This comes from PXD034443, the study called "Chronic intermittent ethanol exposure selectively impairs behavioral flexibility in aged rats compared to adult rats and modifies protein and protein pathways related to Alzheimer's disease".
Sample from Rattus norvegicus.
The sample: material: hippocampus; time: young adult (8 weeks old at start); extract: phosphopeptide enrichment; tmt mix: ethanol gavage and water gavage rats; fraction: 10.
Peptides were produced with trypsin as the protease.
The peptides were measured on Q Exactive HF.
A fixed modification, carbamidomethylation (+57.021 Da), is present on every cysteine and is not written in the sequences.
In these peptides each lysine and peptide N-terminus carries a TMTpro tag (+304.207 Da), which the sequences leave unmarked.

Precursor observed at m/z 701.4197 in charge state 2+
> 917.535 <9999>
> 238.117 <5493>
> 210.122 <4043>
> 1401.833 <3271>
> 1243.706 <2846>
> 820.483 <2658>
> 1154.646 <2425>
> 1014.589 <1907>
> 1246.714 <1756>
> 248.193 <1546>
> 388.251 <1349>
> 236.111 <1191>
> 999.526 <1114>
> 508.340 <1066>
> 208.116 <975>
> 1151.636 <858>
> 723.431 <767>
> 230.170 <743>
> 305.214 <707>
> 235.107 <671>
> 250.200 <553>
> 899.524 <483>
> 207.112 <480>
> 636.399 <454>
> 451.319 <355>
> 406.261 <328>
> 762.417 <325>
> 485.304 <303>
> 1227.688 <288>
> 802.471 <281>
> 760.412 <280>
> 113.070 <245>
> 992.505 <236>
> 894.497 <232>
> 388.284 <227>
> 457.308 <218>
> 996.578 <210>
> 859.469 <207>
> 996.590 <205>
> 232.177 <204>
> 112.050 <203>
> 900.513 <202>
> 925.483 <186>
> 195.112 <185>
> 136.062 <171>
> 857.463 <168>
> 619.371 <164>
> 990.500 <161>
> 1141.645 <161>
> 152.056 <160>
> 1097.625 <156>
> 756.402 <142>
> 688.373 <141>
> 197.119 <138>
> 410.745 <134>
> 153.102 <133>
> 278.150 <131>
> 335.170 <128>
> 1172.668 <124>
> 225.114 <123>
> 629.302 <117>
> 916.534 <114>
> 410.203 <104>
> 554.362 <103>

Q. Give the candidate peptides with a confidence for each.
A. T[-18.0106]PPPSQGK (fairly high, 90%)

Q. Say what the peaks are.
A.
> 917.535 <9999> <y6>
> 238.117 <5493> <n/a>
> 210.122 <4043> <n/a>
> 1401.833 <3271> <precursor>
> 1243.706 <2846> <n/a>
> 820.483 <2658> <y5>
> 1154.646 <2425> <n/a>
> 1014.589 <1907> <y7>
> 1246.714 <1756> <n/a>
> 248.193 <1546> <n/a>
> 388.251 <1349> <b1>
> 236.111 <1191> <n/a>
> 999.526 <1114> <n/a>
> 508.340 <1066> <y2>
> 208.116 <975> <n/a>
> 1151.636 <858> <n/a>
> 723.431 <767> <y4>
> 230.170 <743> <n/a>
> 305.214 <707> <intact tag>
> 235.107 <671> <n/a>
> 250.200 <553> <n/a>
> 899.524 <483> <y6-H2O>
> 207.112 <480> <n/a>
> 636.399 <454> <y3>
> 451.319 <355> <y1>
> 406.261 <328> <n/a>
> 762.417 <325> <n/a>
> 485.304 <303> <b2>
> 1227.688 <288> <n/a>
> 802.471 <281> <y5-H2O>
> 760.412 <280> <n/a>
> 113.070 <245> <n/a>
> 992.505 <236> <n/a>
> 894.497 <232> <b6>
> 388.284 <227> <n/a>
> 457.308 <218> <a2>
> 996.578 <210> <y7-H2O>
> 859.469 <207> <n/a>
> 996.590 <205> <n/a>
> 232.177 <204> <n/a>
> 112.050 <203> <n/a>
> 900.513 <202> <y6-NH3>
> 925.483 <186> <n/a>
> 195.112 <185> <n/a>
> 136.062 <171> <n/a>
> 857.463 <168> <n/a>
> 619.371 <164> <y3-NH3>
> 990.500 <161> <n/a>
> 1141.645 <161> <n/a>
> 152.056 <160> <n/a>
> 1097.625 <156> <n/a>
> 756.402 <142> <n/a>
> 688.373 <141> <n/a>
> 197.119 <138> <n/a>
> 410.745 <134> <y5(2+)>
> 153.102 <133> <n/a>
> 278.150 <131> <n/a>
> 335.170 <128> <n/a>
> 1172.668 <124> <n/a>
> 225.114 <123> <n/a>
> 629.302 <117> <n/a>
> 916.534 <114> <n/a>
> 410.203 <104> <internal PPSQ>
> 554.362 <103> <a3>

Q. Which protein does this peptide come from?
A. Myelin basic protein (Mbp, P02688), residues 122 to 129.

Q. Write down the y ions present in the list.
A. y1, y2, y3, y4, y5, y6 and y7.

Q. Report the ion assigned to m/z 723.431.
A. What appears at m/z 723.431 is y4, namely the last 4 residues (SQGK), charge 1+.

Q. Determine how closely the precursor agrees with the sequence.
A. Against the calculated m/z of 701.4209, the error is -1.7 ppm.